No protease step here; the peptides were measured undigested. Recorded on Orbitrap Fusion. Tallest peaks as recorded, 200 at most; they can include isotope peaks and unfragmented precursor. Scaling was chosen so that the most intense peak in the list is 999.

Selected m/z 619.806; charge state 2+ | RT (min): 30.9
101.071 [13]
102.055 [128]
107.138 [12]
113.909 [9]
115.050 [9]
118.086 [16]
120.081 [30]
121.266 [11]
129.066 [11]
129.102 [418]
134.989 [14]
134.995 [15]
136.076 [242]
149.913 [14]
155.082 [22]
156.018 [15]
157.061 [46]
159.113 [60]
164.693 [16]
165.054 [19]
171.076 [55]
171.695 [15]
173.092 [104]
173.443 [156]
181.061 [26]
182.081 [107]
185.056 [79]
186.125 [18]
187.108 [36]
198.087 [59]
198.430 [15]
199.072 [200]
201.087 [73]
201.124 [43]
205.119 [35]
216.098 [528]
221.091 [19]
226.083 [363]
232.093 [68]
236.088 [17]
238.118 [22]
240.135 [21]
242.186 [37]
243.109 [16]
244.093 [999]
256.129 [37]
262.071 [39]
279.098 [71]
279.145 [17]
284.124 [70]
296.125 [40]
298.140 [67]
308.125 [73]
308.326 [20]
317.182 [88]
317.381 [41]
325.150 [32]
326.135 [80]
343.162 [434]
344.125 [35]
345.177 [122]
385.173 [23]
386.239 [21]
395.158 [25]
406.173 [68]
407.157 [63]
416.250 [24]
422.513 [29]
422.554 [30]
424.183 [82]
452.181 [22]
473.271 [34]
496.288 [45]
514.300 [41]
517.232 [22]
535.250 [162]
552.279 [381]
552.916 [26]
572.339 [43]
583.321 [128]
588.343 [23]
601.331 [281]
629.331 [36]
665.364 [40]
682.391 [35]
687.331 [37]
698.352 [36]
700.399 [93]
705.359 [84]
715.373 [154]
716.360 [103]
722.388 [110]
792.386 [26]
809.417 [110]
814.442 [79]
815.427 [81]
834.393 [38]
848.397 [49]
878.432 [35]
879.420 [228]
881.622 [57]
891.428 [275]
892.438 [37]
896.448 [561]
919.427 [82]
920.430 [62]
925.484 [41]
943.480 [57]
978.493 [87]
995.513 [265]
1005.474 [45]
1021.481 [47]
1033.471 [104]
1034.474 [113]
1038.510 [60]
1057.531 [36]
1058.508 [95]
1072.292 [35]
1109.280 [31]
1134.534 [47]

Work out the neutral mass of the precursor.
In daltons, 1237.597, from (m/z − 1.00728) × 2.

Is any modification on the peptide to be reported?
None.

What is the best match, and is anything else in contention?
- NEVSSGLKQNY [0.99]

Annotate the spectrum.
101.071 imm Q, 102.055 imm E, 136.076 imm Y, 159.113 internal VS-CO, 182.081 y1, 187.108 internal VS, 216.098 a2, 226.083 b2-H2O, 232.093 internal SSG, 242.186 internal LK, 243.109 internal QN, 244.093 b2, 279.098 y2-NH3, 296.125 y2, 325.150 b3-H2O, 326.135 b3-NH3, 343.162 b3, 345.177 internal SSGL, 386.239 internal SGLK, 406.173 y3-H2O, 407.157 y3-NH3, 424.183 y3, 535.250 y4-NH3, 552.279 y4, 665.364 y5, 687.331 b7, 705.359 y6-NH3, 722.388 y6, 792.386 y7-NH3, 809.417 y7, 815.427 b8, 878.432 y8-H2O, 879.420 y8-NH3, 896.448 y8, 943.480 b9, 978.493 y9-NH3, 995.513 y9, 1057.531 b10

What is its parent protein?
Golgin subfamily B member 1 (GOLGB1, Q14789), residues 953 to 963.

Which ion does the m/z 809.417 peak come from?
m/z 809.417 is assigned as y7, that is, the last 7 residues (SGLKQNY), charge 1+.